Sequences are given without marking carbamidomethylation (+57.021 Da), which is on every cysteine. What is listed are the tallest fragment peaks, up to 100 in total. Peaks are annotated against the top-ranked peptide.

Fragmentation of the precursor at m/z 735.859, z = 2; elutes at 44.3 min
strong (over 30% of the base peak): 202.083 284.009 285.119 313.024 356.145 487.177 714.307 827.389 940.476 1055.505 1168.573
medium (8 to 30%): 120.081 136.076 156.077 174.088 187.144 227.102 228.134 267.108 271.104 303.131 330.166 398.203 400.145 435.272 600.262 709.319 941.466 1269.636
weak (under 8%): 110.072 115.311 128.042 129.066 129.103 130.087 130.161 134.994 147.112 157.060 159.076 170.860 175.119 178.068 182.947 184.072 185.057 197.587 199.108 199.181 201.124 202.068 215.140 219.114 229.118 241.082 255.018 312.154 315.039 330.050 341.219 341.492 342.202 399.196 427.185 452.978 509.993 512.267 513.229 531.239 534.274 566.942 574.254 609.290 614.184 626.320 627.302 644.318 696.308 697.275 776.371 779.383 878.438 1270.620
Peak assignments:
714.307	y6
827.389	y7
1055.505	y9
285.119	b3-H2O
487.177	y4
1168.573	y10
202.083	b2
940.476	y8
156.077	y1
600.262	y5
271.104	y2
398.203	b4-H2O
187.144	int TL-CO
400.145	y3
1269.636	y11
303.131	b3
174.088	a2
228.134	int IN
330.166	int TLD
531.239	b5
110.072	immonium H
513.229	b5-H2O
627.302	b6-NH3
626.320	b6-H2O
229.118	int LD
644.318	b6
312.154	int TLD-H2O
697.275	y6-NH3
342.202	int LDL
341.219	int LIN
215.140	int TL
184.072	b2-H2O
201.124	int LS
185.057	b2-NH3
Peptide: NSTLDLINLSEDH - 99%
Mods: none
Elemental formula: C61H99N17O25
Bond coverage: 11 of 12
From protein: Ceramide kinase-like protein (CERKL, Q49MI3)
Protein positions: 135-147
Species: Homo sapiens
Residues whose order the peaks leave open: N1-S2

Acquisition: The sample is from Homo sapiens. Peptide fragmentation: HCD.